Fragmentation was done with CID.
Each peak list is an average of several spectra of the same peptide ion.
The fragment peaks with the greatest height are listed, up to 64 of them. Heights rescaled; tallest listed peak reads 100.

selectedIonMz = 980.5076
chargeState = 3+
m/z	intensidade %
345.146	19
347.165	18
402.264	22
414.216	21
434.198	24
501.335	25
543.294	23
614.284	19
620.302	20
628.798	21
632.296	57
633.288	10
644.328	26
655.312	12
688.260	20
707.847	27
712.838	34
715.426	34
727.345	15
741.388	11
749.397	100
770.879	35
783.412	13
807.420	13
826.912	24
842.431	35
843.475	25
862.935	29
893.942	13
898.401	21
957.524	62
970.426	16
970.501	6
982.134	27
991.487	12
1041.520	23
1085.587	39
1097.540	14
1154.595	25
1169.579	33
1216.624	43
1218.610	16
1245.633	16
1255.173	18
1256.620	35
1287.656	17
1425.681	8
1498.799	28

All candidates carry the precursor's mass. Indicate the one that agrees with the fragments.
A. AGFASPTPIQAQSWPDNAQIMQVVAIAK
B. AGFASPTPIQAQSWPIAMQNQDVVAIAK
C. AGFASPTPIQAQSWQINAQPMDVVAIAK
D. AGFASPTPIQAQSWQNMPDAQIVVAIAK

The peptide is AGFASPTPIQAQSWPIAMQNQDVVAIAK (B). Count of matched b and y ions: 12 for A, 20 for B, 13 for C and 12 for D.

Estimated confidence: 99%
Annotated peaks:
m/z 347.165: b4
m/z 402.264: y4
m/z 434.198: b5
m/z 501.335: y5
m/z 543.294: y10++
m/z 614.284: b7-H2O
m/z 632.296: b7
m/z 644.328: y12++
m/z 655.312: int. PIAMQN
m/z 715.426: y7
m/z 749.397: y14++
m/z 842.431: b9
m/z 843.475: y8
m/z 957.524: y9
m/z 970.501: b10
m/z 1041.520: b11
m/z 1085.587: y10
m/z 1097.540: y20-NH3++
m/z 1154.595: y21++
m/z 1169.579: b12
m/z 1216.624: y11
m/z 1256.620: b13
m/z 1287.656: y12
m/z 1425.681: b14-NH3